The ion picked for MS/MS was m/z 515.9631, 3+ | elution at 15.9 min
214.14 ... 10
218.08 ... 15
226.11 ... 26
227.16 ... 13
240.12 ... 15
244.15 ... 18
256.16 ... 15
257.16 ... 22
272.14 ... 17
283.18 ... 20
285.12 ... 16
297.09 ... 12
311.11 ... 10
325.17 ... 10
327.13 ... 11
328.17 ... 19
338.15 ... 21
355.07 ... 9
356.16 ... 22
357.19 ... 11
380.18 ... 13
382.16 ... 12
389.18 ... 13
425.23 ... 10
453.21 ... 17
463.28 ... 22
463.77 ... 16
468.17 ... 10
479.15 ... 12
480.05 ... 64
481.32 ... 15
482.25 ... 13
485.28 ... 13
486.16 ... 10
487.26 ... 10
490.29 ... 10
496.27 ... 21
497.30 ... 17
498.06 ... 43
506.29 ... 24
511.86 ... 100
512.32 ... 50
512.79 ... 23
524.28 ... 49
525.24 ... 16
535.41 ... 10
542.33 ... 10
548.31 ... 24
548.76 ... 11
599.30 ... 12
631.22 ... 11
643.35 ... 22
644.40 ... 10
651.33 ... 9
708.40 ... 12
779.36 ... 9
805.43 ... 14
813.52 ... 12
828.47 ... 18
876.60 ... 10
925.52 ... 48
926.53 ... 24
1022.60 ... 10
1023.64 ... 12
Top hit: K[+27.9949]GAAPAPPGKTGPAVAK, moderate, 75%; [+27.9949]-KGAAPAPPGKTGPAVAK, very low, 10%
Protein match: Treacle protein (TCOF1, Q13428); Residues: 384-400; Observed mass: 1544.867 Da
Annotated peaks (best match):
214.14 ... 10 (b2)
218.08 ... 15 (y2)
226.11 ... 26 (?)
227.16 ... 13 (?)
240.12 ... 15 (?)
244.15 ... 18 (?)
256.16 ... 15 (?)
257.16 ... 22 (a3)
272.14 ... 17 (?)
283.18 ... 20 (?)
285.12 ... 16 (b3)
297.09 ... 12 (?)
311.11 ... 10 (b7^2+)
325.17 ... 10 (?)
327.13 ... 11 (?)
328.17 ... 19 (a4)
338.15 ... 21 (b4-H2O)
355.07 ... 9 (?)
356.16 ... 22 (b4)
357.19 ... 11 (?)
380.18 ... 13 (?)
382.16 ... 12 (?)
389.18 ... 13 (?)
425.23 ... 10 (a5)
453.21 ... 17 (b5)
463.28 ... 22 (y10^2+)
463.77 ... 16 (?)
468.17 ... 10 (?)
479.15 ... 12 (?)
480.05 ... 64 (?)
481.32 ... 15 (?)
482.25 ... 13 (?)
485.28 ... 13 (y5)
486.16 ... 10 (?)
487.26 ... 10 (?)
490.29 ... 10 (?)
496.27 ... 21 (a6)
497.30 ... 17 (?)
498.06 ... 43 (?)
506.29 ... 24 (b6-H2O)
511.86 ... 100 (y11^2+)
512.32 ... 50 (?)
512.79 ... 23 (?)
524.28 ... 49 (b6)
525.24 ... 16 (?)
535.41 ... 10 (?)
542.33 ... 10 (y6)
548.31 ... 24 (?)
548.76 ... 11 (?)
599.30 ... 12 (?)
631.22 ... 11 (?)
643.35 ... 22 (y7)
644.40 ... 10 (y7 isotope)
651.33 ... 9 (?)
708.40 ... 12 (?)
779.36 ... 9 (?)
805.43 ... 14 (?)
813.52 ... 12 (?)
828.47 ... 18 (y9)
876.60 ... 10 (?)
925.52 ... 48 (y10)
926.53 ... 24 (y10 isotope)
1022.60 ... 10 (y11)
1023.64 ... 12 (?)

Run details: Source organism: Homo sapiens. Experimental condition: strain: HEK293A; material: cells; genotype: co-transfected NTD-RRP1B and CTD-PP1g split TurboID; treatment: biotin labeling; time: 4 h biotin labeling; extract: streptavidin affinity purification, on-bead digestion. Digested with trypsin. Spectra were acquired by HCD fragmentation; the instrument was LTQ Orbitrap. Fragment tolerance: 0.5 m/z.